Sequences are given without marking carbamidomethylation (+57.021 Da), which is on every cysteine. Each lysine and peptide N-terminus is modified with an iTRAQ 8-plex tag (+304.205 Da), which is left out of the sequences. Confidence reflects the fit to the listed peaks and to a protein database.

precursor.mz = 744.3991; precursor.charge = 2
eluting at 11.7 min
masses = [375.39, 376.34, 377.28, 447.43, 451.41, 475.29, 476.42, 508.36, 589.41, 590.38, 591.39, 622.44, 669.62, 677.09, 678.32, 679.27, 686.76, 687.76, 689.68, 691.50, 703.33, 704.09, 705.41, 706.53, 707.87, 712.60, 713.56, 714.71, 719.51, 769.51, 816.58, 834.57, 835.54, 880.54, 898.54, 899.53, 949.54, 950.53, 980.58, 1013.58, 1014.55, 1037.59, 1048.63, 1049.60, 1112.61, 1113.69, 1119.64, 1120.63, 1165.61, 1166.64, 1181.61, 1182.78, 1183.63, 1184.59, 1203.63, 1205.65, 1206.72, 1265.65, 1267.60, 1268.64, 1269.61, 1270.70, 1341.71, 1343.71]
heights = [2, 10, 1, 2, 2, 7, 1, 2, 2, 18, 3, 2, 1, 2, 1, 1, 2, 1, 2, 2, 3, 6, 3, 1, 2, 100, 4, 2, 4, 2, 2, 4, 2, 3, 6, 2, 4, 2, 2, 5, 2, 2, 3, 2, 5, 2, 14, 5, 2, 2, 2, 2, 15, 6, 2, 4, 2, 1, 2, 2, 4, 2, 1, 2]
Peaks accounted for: b1+ (376.34) | b1+ iso1 (377.28) | y1+ (451.41) | b2+ (475.29) | b2+ iso1 (476.42) | y2+ (508.36) | b3+ (590.38) | b3+ iso1 (591.39) | b4+ (719.51) | y5-H2O+ (880.54) | y5+ (898.54) | y5+ iso1 (899.53) | b6+ (980.58) | y6+ (1013.58) | y6+ iso1 (1014.55) | b7+ (1037.59) | y7+ (1112.61) | y7+ iso1 (1113.69)
Best hit: AVDEM[+15.9949]NGK [99%]
Modifications: oxidation on M5; Theoretical neutral mass: 1486.7911 Da; Precursor error: -5.0 ppm; Bonds covered: 6 of 7; Order not shown by the fragments: M5-N6

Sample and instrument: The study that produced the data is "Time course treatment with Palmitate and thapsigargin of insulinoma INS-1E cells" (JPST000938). The sample was sourced from Rattus rattus. Recorded for this sample: material: INS-1E insulinoma cells; strain: INS-1E. Digestion enzyme: trypsin. Setup: LTQ Orbitrap Velos, CID. The fragment scans are low resolution (about ±0.5 m/z).